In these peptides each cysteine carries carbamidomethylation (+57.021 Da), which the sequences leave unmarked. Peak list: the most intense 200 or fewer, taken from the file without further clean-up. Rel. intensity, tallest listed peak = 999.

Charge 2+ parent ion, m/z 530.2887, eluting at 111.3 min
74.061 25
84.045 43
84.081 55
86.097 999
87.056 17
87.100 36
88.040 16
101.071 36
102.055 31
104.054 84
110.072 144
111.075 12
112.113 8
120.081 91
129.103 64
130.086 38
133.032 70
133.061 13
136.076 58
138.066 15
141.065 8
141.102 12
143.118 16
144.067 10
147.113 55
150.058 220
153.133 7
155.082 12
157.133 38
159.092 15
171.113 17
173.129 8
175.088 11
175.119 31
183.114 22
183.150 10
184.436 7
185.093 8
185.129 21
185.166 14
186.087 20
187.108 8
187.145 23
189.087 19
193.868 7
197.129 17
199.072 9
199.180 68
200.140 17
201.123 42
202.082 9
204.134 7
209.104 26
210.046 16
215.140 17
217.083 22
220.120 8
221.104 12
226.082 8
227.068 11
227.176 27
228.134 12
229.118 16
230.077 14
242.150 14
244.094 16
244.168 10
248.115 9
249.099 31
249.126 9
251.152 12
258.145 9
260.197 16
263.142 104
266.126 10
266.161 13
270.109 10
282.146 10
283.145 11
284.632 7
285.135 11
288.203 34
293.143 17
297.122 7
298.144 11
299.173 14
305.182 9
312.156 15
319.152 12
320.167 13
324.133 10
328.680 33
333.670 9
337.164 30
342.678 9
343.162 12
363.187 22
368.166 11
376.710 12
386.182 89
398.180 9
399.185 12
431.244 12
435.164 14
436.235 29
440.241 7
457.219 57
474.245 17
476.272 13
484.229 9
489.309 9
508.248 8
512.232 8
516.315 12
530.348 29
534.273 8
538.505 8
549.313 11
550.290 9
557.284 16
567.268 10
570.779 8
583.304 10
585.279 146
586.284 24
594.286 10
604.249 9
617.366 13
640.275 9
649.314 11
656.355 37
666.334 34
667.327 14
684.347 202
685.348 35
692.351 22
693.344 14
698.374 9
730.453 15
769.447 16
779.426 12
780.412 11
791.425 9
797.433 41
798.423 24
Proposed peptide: TFHAQVIIM (0.99)
Molecular formula: C49H78N12O12S
Monoisotopic mass: 1058.5583 Da
Mass error: +4.3 ppm
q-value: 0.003
Protein's organism: Caenorhabditis elegans
Cleavage: one end was not made by the enzyme
Annotation:
y1	150.058
y2	263.142
b2	249.126
b3	386.182
b4	457.219
b5	585.279
b5^2	293.143
b6	684.347
b6^2	342.678
b7	797.433
b5-18	567.268
b5-17^2	284.632
b6-18	666.334
b6-17	667.327
b6-18^2	333.670
b7-18	779.426
b7-17	780.412
a1	74.061
a5	557.284
a6	656.355
internal II-28	199.180
internal QV-28	200.140
internal HA	209.104
internal II	227.176
internal QV	228.134
internal FH	285.135
internal AQV	299.173
internal HAQ	337.164
internal FHAQ	484.229
imm(Q-17)	84.045
imm(L/I)	86.097
imm(Q)	101.071
imm(M)	104.054
imm(H)	110.072
imm(F)	120.081
imm(L/I) M+1	87.100
imm(H) M+1	111.075
b5 M+1	586.284
b6 M+1	685.348

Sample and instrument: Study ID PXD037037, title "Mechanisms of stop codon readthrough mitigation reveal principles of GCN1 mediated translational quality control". Species in the dataset: Caenorhabditis elegans and Homo sapiens. Peptides were produced with trypsin as the protease. MS/MS on Q Exactive HF, fragmentation by HCD.